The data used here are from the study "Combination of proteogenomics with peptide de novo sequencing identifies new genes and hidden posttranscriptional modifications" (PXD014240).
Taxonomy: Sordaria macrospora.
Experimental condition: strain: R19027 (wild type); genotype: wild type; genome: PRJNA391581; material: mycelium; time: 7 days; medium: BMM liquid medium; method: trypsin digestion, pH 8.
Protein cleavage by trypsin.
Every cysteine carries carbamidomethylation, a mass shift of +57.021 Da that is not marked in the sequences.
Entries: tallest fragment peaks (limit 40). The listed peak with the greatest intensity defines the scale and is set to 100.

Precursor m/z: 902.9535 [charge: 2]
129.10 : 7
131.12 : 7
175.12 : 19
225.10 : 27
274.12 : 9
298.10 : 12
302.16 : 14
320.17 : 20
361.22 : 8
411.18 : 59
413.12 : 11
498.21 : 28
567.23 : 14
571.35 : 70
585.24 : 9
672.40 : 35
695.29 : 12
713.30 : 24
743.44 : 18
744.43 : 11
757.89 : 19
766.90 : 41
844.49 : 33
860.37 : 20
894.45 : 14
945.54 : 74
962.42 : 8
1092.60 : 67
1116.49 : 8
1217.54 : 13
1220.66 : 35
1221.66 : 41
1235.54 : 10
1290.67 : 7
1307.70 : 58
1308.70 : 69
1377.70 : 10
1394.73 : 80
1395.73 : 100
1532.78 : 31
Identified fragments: {"175.12": "y1", "225.10": "int(HS)", "274.12": "b2", "298.10": "int(CH)", "361.22": "y3", "411.18": "b3", "498.21": "b4", "567.23": "b5-H2O", "571.35": "y5", "585.24": "b5", "672.40": "y6", "695.29": "b6-H2O", "713.30": "b6", "743.44": "y7", "844.49": "y8", "860.37": "b7", "945.54": "y9", "1092.60": "y10", "1217.54": "b11-NH3", "1220.66": "y11", "1221.66": "y11 isotope", "1290.67": "y12-NH3", "1307.70": "y12", "1308.70": "y12 isotope", "1377.70": "y13-NH3", "1394.73": "y13", "1395.73": "y13 isotope"}
Assignment: LCHSSQFTTATPLSVR (99%)
PTMs: only the fixed ones
Molecular formula: C77H125N23O25S
Precursor mass error: -0.7 ppm
Explained intensity: 83%
Cleavages seen: 12 of 15
Protein: FAD/NAD(P)-binding domain-containing protein (SMACR_05687, A0A8S8ZW16)
Residues: 397-412
Organism: Sordaria macrospora
Neutral mass: 1803.892 Da
Residues whose order the peaks leave open: L1-C2, P12-L13, S14-V15